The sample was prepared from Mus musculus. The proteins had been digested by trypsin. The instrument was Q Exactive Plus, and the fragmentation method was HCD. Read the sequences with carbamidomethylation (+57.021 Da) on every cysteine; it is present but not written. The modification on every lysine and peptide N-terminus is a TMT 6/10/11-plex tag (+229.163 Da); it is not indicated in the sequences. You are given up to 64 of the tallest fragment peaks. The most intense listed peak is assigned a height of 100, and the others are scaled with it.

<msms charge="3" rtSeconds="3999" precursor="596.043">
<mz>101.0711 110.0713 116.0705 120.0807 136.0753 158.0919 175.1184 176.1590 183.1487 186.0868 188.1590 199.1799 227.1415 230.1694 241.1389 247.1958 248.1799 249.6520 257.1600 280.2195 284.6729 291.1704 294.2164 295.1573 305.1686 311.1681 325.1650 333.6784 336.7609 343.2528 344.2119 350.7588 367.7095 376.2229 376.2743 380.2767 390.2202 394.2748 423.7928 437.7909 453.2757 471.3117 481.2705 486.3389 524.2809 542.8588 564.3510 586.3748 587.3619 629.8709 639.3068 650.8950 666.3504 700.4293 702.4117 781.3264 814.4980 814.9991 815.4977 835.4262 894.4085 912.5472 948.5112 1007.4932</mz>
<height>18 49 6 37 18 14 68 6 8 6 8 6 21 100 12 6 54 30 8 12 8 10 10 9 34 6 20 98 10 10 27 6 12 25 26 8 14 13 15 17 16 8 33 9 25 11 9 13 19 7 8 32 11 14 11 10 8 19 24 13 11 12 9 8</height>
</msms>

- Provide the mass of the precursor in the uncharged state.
  That works out to 1785.107 Da: (m/z − 1.00728) × 3.

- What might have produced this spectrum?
  KLSSPLSEVIVR, probability 99%

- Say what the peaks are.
  230.1694 tag ion
175.1184 y(1)
650.8950 b(8)++
815.4977 y(7)
437.7909 b(4)++
700.4293 b(9)++
158.0919 y(1)-NH3
586.3748 b(7)++
394.2748 b(3)++
912.5472 y(8)
702.4117 y(6)
542.8588 b(6)++
294.2164 b(1)++
486.3389 y(4)
257.1600 y(2)-NH3
350.7588 b(2)++

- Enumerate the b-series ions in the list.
  b1, b2, b3, b4, b6, b7, b8 and b9.